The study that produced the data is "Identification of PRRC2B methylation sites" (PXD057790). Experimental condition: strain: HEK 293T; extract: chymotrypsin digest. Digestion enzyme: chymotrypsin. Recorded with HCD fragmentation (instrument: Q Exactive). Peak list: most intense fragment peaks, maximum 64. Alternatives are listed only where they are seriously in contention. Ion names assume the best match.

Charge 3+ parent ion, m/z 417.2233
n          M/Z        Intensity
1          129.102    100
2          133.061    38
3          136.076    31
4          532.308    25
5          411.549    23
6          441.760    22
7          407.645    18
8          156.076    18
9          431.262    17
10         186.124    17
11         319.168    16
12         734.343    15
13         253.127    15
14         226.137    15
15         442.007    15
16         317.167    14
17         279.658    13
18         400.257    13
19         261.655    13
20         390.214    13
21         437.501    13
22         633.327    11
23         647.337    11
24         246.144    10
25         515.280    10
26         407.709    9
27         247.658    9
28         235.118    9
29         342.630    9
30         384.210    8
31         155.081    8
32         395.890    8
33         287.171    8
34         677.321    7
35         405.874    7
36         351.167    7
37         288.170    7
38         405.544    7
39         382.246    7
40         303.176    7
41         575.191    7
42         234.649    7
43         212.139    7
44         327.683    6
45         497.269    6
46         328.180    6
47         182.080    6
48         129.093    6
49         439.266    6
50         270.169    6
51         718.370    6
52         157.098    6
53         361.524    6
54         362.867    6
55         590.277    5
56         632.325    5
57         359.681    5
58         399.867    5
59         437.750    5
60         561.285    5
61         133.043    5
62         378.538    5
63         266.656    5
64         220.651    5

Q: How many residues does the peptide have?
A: 11 residues in total.

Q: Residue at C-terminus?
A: Asparagine [N].

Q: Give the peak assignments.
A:
129.102 b2++
133.061 y1
246.144 y2
266.656 y5++
287.171 internal TGK
351.167 b6-NH3++
359.681 b6++
395.890 p-CH4SO+++
400.257 internal TGKL
411.549 p-NH3+++
431.262 y4
515.280 y5-NH3
532.308 y5
561.285 y10++
647.337 y6
718.370 y7

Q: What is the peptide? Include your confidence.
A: KKQM(ox)ADTGKLN
How sure: 99%
Other possibilities: none